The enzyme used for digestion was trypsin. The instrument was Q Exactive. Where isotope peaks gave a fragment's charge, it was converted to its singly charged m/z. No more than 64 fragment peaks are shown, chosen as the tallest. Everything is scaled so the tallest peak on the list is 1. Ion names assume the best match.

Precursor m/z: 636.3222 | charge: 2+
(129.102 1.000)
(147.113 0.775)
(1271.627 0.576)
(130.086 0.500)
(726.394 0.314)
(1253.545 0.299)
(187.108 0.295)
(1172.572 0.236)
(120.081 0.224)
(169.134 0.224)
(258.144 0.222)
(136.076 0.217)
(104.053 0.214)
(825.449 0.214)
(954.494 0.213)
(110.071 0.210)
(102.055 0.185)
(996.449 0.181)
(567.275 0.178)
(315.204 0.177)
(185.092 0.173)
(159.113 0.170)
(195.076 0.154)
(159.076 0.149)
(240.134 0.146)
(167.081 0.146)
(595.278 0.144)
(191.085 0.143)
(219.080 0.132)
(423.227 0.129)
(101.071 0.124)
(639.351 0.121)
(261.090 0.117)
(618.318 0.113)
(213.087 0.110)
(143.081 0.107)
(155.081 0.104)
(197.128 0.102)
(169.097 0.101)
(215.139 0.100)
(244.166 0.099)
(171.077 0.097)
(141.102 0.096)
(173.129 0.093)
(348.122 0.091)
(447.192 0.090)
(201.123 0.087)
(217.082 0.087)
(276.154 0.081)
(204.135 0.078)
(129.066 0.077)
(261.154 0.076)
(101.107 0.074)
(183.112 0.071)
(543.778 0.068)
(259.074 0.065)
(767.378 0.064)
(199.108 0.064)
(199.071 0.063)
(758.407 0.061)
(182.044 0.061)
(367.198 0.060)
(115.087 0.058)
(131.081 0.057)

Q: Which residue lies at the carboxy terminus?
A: Lysine (K).

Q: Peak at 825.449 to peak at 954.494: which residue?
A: The step is 129.045; glutamate (E) has residue mass 129.043 and matches it.

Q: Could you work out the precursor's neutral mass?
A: 1270.630 Da, found by subtracting 1.00728 from the m/z and multiplying the difference by 2.

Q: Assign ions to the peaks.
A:
101.071 Imm-Q
101.107 Imm-K
102.055 Imm-E
104.053 Imm-M
110.071 Imm-H
129.102 y(1)-H2O
130.086 y(1)-NH3
147.113 y(1)
159.113 a(2)
169.097 b(2)-H2O
187.108 b(2)
258.144 y(2)-NH3
348.122 SME internal
447.192 b(4)
639.351 y(5)
726.394 y(6)
825.449 y(7)
954.494 y(8)
1172.572 y(10)

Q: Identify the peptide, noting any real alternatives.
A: {"VSMEVSHNLQK": "secure"}

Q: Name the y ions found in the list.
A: y1, y5, y6, y7, y8 and y10.